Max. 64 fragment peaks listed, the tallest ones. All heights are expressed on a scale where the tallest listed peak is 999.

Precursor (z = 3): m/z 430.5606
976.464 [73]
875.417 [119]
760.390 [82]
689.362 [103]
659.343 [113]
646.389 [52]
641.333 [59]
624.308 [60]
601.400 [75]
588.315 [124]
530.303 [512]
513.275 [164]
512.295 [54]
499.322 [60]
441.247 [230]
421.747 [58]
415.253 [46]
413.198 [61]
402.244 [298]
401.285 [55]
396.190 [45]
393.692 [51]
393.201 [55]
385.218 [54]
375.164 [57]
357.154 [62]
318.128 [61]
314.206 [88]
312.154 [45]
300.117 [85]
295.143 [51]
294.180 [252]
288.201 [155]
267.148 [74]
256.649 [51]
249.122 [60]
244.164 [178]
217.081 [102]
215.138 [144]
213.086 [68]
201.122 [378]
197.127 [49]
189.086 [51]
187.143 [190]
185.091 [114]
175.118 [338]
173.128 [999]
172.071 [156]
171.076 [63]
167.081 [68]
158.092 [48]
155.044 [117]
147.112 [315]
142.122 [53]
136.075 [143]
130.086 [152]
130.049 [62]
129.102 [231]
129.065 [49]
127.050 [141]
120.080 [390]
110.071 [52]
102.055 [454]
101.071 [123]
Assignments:
173.128	a2
530.303	y4
102.055	immonium E
201.122	b2
175.118	y1
402.244	y3
513.275	y4-17
288.201	y2
101.071	immonium Q
875.417	y7
659.343	y5
314.206	b3
300.117	internal TDT-18
760.390	y6
976.464	y8
318.128	internal TDT
641.333	y5-18
385.218	y3-17
512.295	y4-18
158.092	y1-17
415.253	b4
Top hit: SLITDTEQNLR
Posterior probability: 99%
Close rivals: none
Calculated monoisotopic mass: 1288.6623 Da | Precursor mass error: -1.8 ppm | Backbone bonds with an ion: 9 of 10 | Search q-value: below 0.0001 | Protein match: Periplakin (PPL, A0A671V0I1) | Residues: 667-677 | Stretches of unproven order: S1-L2

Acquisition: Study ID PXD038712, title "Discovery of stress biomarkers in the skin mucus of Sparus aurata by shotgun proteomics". Sample source (organism): Sparus aurata. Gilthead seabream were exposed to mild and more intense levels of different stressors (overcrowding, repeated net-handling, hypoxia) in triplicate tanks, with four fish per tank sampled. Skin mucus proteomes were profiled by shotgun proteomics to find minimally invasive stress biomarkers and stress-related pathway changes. Recorded for this sample: material: skin mucus; treatment: hypoxia. Peptides were produced with trypsin as the protease. Instrument: Q Exactive.